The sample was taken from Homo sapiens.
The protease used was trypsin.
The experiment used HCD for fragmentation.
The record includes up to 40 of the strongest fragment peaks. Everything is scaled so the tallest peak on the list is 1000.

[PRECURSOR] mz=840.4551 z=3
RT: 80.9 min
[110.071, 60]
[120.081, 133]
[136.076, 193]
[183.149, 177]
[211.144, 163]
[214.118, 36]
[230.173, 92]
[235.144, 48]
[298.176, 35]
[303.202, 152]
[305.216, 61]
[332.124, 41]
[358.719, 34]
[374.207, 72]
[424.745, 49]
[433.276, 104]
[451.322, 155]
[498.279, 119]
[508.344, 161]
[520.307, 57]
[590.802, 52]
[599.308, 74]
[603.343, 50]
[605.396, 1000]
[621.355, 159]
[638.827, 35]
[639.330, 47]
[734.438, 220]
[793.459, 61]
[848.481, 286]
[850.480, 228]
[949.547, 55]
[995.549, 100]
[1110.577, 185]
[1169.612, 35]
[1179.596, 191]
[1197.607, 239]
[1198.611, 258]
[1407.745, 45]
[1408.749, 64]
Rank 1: (+304.21)-QSTLNFDSPLYVGGMPGK(+304.21) - very high
Modified residues: a TMTpro tag on the N-terminus and a TMTpro tag on K18
Formula: C101[13C]14H181N23[15N]4O33S
Precursor error: +1.9 ppm
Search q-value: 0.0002
Order taken from the database: P9-L10, G14-M15
Fragment annotation: y3 (605.396), b5 (848.481), b8 M+1 (1198.611), b8 (1197.607), y6 (850.480), b4 (734.438), imm. Y (136.076), b8-H2O (1179.596), b7 (1110.577), internal PL-CO (183.149), internal PL (211.144), y2 (508.344), b3 (621.355), y1 (451.322), y3²⁺ (303.202), imm. F (120.081), b1 (433.276), b6 (995.549), internal PLY (374.207), b10 M+1 (1408.749), y5 (793.459), intact tag (305.216), b2 (520.307), y7 (949.547), b3-H2O (603.343), b10 (1407.745), internal VGG (214.118), internal SPL (298.176), a8 (1169.612)